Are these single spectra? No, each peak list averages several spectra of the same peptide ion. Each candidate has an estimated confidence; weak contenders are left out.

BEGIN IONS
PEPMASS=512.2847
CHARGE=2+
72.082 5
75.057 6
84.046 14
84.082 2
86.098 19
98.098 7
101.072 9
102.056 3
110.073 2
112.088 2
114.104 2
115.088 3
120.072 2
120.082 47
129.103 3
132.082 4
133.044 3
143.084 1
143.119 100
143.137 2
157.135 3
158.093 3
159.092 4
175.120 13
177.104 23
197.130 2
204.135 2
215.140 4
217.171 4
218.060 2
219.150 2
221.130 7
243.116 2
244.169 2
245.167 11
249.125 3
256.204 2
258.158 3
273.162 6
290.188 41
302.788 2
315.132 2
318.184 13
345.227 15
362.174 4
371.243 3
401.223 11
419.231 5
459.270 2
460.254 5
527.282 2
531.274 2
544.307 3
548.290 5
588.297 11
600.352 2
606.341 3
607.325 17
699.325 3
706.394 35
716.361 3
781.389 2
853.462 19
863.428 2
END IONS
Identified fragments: 175.120 (y1+ +R) | 345.227 (y3+ +VA) | 460.254 (y4+ +D) | 607.325 (y5+ +F) | 706.394 (y6+ +V) | 853.462 (y7+ +F) | 318.184 (b2+ +(+57.02)-IF) | 158.093 (y1-NH3+) | 143.119 (a1+) | 290.188 (a2+) | 362.174 (int VFD) | 72.082 (imm. V) | 86.098 (imm. L/I) | 112.088 (imm. R-NH3) | 120.082 (imm. F)
ID: (+57.02)-IFVFDVAR
Match confidence: 99%
Formula: C49H74N12O12; Protein: Nitrogen regulatory protein P-II 1 (glnB, P0A9Z1); Order not shown by the fragments: V6-A7

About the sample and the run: The sample comes from Escherichia coli. MS/MS fragmentation: HCD.